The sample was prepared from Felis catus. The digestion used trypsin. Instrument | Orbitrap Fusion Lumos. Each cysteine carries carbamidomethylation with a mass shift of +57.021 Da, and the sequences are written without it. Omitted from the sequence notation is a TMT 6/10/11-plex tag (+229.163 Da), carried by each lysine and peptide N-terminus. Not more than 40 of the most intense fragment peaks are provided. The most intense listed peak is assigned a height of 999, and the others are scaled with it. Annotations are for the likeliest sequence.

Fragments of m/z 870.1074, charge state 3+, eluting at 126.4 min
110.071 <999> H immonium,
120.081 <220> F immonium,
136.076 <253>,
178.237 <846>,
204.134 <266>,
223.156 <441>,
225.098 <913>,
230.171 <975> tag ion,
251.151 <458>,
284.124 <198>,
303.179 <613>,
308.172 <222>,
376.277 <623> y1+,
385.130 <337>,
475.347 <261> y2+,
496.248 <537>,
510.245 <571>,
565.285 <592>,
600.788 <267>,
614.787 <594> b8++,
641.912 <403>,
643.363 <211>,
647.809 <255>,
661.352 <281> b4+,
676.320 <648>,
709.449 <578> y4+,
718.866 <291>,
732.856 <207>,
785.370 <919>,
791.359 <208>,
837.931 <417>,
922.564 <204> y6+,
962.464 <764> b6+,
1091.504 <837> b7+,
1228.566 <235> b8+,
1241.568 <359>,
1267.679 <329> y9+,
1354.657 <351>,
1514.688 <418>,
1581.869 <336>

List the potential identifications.
SGTWWDEHLSEENVSFVK [0.99]

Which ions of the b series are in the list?
b4, b6, b7 and b8.